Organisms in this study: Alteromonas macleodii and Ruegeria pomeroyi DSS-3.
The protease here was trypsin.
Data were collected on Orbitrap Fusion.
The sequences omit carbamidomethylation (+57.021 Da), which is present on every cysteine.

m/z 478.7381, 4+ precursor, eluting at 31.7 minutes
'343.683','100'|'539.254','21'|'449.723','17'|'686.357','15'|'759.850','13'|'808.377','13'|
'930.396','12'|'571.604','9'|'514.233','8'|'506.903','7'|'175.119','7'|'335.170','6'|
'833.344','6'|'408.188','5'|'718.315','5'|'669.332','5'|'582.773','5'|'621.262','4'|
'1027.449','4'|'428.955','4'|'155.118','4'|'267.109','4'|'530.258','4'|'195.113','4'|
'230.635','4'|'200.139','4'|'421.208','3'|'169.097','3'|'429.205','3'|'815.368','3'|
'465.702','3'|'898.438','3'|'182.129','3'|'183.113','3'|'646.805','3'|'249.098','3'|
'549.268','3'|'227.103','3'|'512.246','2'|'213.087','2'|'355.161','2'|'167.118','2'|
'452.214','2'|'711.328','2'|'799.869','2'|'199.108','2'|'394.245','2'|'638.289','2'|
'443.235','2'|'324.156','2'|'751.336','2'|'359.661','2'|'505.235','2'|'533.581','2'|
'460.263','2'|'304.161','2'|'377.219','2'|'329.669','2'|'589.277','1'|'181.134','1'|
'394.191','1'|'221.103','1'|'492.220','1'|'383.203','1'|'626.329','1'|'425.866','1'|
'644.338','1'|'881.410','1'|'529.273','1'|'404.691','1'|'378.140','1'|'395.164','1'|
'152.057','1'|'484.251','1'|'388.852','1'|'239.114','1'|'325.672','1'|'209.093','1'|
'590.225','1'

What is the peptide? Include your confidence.
KAPPPEQHEPDPERER
Chance of being right: 99%

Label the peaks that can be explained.
175.119: y1
304.161: y2
460.263: y3
230.635: y3 2+
686.357: y5
343.683: y5 2+
898.438: y7
449.723: y7 2+
582.773: y9 2+
388.852: y9 3+
646.805: y10 2+
711.328: y11 2+
759.850: y12 2+
506.903: y12 3+
808.377: y13 2+
539.254: y13 3+
404.691: y13 4+
571.604: y14 3+
428.955: y14 4+
200.139: b2
394.245: b4
443.235: b8 2+
669.332: y5-NH3
335.170: y5-NH3 2+
881.410: y7-NH3
505.235: y8-H2O 2+
638.289: y10-NH3 2+
751.336: y12-NH3 2+
799.869: y13-NH3 2+
182.129: b2-H2O
183.113: b2-NH3
377.219: b4-NH3
167.118: internal PP-CO
169.097: internal AP
195.113: internal PP
199.108: internal PE-CO
209.093: internal PE-H2O
213.087: internal PD
227.103: internal PE
239.114: internal HE-CO
249.098: internal HE-H2O
267.109: internal HE
324.156: internal PPE
355.161: internal PEQ
383.203: internal PER
421.208: internal PPPE
452.214: internal PPEQ
492.220: internal PEQH
512.246: internal PERE
549.268: internal PPPEQ
589.277: internal PPEQH
621.262: internal PEQHE
718.315: internal PPEQHE
429.205: y14 4+ isotope